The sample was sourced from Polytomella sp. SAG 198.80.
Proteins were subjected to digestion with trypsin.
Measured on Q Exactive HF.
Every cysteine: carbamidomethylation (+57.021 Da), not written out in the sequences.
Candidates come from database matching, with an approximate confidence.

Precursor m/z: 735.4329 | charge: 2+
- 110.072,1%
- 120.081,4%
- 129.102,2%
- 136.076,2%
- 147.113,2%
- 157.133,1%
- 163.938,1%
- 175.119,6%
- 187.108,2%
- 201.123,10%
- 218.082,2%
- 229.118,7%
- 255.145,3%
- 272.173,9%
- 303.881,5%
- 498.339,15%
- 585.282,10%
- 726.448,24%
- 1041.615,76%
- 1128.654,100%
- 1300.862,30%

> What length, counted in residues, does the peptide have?
Its length is 13 residues.

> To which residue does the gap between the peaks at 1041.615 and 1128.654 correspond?
The peaks are 87.039 apart, matching serine (S) with residue mass 87.032.

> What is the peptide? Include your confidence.
DLISTTILDLIPR [firm]

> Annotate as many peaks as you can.
y1 (175.119), a2 (201.123), b2 (229.118), y2-17 (255.145), y2 (272.173), y4 (498.339), y6 (726.448), y9 (1041.615), y10 (1128.654)

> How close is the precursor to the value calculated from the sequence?
Against the calculated m/z of 735.4323, the error is +0.8 ppm.

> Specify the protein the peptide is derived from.
Uncharacterized protein (PPAR00522_LOCUS11439, A0A7S0YGH0, Polytomella parva), residues 908 to 920.

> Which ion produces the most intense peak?
The annotation at m/z 1128.654 is y10, which stands for the last 10 residues (STTILDLIPR), charge 1+.